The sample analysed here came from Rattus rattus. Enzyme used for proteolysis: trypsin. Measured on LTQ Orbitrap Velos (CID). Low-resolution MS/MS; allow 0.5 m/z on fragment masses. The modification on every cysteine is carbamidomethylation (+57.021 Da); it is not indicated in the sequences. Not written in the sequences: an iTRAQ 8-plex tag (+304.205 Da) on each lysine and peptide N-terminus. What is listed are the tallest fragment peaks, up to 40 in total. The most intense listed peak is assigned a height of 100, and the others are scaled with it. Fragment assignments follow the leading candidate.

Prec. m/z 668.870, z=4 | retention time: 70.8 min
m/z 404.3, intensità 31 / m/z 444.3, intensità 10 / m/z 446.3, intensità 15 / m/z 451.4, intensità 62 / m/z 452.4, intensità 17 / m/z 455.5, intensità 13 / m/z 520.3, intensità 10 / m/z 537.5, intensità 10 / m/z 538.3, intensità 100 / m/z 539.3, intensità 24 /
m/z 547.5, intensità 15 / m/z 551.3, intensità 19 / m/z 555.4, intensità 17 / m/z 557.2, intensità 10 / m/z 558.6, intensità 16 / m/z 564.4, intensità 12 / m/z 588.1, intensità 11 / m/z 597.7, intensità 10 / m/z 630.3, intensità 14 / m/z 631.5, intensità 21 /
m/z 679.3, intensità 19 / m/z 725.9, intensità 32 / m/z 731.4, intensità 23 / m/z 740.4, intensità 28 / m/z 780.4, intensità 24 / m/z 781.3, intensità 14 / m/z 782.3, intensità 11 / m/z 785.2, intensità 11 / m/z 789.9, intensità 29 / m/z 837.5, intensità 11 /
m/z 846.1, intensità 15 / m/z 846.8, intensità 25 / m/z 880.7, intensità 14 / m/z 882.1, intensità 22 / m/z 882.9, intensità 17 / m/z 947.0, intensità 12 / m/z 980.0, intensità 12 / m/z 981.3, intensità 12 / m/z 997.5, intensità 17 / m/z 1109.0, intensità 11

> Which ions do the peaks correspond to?
- b1, 404.3
- y1, 451.4
- y1 iso1, 452.4
- y2-H2O, 520.3
- y2, 538.3
- y2 iso1, 539.3
- b2, 551.3
- b3, 679.3
- y10^2, 725.9
- b10-H2O^2, 731.4
- b10^2, 740.4
- b4, 780.4
- b4 iso1, 781.3
- b11^2, 789.9
- b12-H2O^2, 837.5
- y12^2 or b12^2, 846.8
- y14^2, 947.0
- y15^2, 997.5

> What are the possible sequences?
VFQTEAELQEVISDLQSK
Assignment confidence: 99%
Other possibilities: -

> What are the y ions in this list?
y1, y2, y10, y14 and y15.